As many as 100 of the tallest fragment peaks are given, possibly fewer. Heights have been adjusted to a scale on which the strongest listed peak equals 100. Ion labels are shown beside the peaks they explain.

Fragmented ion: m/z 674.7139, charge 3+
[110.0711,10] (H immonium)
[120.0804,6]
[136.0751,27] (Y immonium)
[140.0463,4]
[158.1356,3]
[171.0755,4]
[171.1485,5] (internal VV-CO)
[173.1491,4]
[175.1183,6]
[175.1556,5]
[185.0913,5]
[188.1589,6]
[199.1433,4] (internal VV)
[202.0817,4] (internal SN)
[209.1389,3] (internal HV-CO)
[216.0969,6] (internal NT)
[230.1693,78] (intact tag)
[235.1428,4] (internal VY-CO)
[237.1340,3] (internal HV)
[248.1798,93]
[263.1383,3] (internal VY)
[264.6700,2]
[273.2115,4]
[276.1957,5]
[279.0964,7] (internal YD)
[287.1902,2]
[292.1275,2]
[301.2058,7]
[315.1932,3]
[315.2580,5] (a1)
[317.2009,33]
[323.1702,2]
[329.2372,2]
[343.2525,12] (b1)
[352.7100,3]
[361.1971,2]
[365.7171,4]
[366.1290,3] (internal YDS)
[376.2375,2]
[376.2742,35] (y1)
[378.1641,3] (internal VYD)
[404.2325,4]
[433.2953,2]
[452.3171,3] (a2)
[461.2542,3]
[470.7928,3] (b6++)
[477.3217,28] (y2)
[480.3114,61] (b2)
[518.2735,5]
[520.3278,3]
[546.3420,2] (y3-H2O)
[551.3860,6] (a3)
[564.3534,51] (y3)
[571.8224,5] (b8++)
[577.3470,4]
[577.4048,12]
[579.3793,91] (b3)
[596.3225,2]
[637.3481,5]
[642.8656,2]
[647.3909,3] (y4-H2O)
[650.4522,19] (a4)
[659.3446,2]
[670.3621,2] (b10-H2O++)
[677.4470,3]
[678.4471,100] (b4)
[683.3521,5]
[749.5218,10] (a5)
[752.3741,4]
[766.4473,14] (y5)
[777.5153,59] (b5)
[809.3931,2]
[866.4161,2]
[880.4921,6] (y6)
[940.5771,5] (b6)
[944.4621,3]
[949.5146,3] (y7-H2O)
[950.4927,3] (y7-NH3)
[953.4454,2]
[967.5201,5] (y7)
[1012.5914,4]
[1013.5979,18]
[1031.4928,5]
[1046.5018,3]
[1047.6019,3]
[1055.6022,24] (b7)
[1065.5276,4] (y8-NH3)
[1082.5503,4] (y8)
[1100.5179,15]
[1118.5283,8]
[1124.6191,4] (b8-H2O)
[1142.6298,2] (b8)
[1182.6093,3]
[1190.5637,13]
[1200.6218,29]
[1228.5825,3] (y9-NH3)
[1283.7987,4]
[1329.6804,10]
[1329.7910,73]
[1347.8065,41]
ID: [TMT6plex]-IHVVVYDSNTTSTK[TMT6plex]
Assignment confidence: high
Runners-up: none close
Theoretical neutral mass: 2021.1199 Da
Mass error: -0.0 ppm
Explained intensity: 59%
Bonds covered: 12 of 13
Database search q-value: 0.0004
Protein match: Protein-serine/threonine phosphatase (NEMVEDRAFT_v1g86312, A7RLU3)
Residues: 75-88
Neutral mass: 2021.120 Da
Residues whose order the peaks leave open: none

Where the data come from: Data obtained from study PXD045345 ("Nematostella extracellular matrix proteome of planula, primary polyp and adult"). The sample was taken from Nematostella vectensis. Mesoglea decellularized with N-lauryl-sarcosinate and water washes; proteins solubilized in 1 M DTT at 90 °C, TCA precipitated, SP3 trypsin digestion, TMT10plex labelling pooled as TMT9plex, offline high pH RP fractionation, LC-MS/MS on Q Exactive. The sample: material: decellularized mesoglea (extracellular matrix). Digestion was done with trypsin. Instrument used: Q Exactive.